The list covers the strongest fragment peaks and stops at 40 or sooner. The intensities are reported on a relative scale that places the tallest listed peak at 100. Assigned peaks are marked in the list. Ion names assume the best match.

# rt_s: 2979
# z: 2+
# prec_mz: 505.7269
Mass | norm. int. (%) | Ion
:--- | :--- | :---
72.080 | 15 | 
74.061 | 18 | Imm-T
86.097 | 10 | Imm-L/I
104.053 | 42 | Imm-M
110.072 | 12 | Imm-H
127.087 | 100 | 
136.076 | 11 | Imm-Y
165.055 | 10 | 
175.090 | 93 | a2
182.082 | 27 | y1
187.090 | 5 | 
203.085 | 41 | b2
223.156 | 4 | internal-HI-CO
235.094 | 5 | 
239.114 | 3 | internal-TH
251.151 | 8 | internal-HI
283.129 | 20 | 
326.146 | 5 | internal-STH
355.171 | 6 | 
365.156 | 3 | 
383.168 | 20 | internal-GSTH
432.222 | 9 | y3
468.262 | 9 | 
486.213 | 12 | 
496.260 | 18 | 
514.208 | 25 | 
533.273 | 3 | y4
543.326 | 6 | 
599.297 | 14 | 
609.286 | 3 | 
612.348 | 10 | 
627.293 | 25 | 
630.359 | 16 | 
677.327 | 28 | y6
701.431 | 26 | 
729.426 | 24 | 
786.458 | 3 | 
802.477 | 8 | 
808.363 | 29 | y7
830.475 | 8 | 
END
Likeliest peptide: AMMGSTHIY - secure, 99%
Precursor mass error: +3.1 ppm | Matched intensity: 49% | Bonds covered: 5 of 8 | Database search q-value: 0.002 | Measured neutral mass: 1009.439 Da | Residues whose order the peaks leave open: A1-M2, G4-S5, H7-I8

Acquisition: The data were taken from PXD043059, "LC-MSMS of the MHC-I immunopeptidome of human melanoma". Organism of origin: Homo sapiens. Take into account that no protease digestion was applied to these peptides. Instrument for these spectra: orbitrap.